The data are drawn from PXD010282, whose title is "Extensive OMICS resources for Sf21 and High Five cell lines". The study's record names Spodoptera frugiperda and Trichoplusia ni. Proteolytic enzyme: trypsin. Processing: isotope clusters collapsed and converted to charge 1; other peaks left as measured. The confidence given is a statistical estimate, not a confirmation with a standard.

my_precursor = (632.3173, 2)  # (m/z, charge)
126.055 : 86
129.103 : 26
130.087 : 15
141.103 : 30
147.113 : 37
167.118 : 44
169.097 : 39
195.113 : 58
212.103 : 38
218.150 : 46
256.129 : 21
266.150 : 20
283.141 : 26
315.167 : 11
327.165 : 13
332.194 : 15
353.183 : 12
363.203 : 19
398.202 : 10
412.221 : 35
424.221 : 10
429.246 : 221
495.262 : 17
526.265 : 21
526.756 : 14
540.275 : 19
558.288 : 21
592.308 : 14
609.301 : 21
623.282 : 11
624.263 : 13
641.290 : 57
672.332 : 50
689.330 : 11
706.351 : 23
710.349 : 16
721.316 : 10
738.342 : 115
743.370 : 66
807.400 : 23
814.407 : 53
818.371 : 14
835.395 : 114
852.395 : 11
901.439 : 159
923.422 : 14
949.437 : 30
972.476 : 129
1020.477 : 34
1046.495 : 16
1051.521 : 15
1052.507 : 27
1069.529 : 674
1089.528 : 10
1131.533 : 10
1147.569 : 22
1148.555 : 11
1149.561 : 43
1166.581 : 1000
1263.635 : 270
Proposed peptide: PPPASAANEPNAK
Conf.: high, 99%
Modifications: none; Chemical formula: C54H86N16O19; Calculated monoisotopic mass: 1262.6255 Da; Share of listed intensity explained: 88%; Bonds covered: 12 of 12
Fragment matches:
126.055 : 86 <none>
129.103 : 26 <y1-H2O>
130.087 : 15 <y1-NH3>
141.103 : 30 <internal PA-CO>
147.113 : 37 <y1>
167.118 : 44 <a2>
169.097 : 39 <internal PA>
195.113 : 58 <b2>
212.103 : 38 <internal PN>
218.150 : 46 <y2>
256.129 : 21 <internal PAS>
266.150 : 20 <internal PPA>
283.141 : 26 <internal PNA>
315.167 : 11 <y3-NH3>
327.165 : 13 <internal PASA>
332.194 : 15 <y3>
353.183 : 12 <internal PPAS>
363.203 : 19 <b4>
398.202 : 10 <internal PASAA>
412.221 : 35 <y4-NH3>
424.221 : 10 <internal PPASA>
429.246 : 221 <y4>
495.262 : 17 <none>
526.265 : 21 <y11-H2O++>
526.756 : 14 <y11-NH3++>
540.275 : 19 <y5-H2O>
558.288 : 21 <y5>
592.308 : 14 <b7>
609.301 : 21 <none>
623.282 : 11 <none>
624.263 : 13 <none>
641.290 : 57 <none>
672.332 : 50 <y6>
689.330 : 11 <b8-NH3>
706.351 : 23 <b8>
710.349 : 16 <none>
721.316 : 10 <none>
738.342 : 115 <none>
743.370 : 66 <y7>
807.400 : 23 <a9>
814.407 : 53 <y8>
818.371 : 14 <b9-NH3>
835.395 : 114 <b9>
852.395 : 11 <none>
901.439 : 159 <y9>
923.422 : 14 <none>
949.437 : 30 <none>
972.476 : 129 <y10>
1020.477 : 34 <none>
1046.495 : 16 <b11>
1051.521 : 15 <y11-H2O>
1052.507 : 27 <y11-NH3>
1069.529 : 674 <y11>
1089.528 : 10 <none>
1131.533 : 10 <none>
1147.569 : 22 <none>
1148.555 : 11 <none>
1149.561 : 43 <y12-NH3>
1166.581 : 1000 <y12>
1263.635 : 270 <precursor>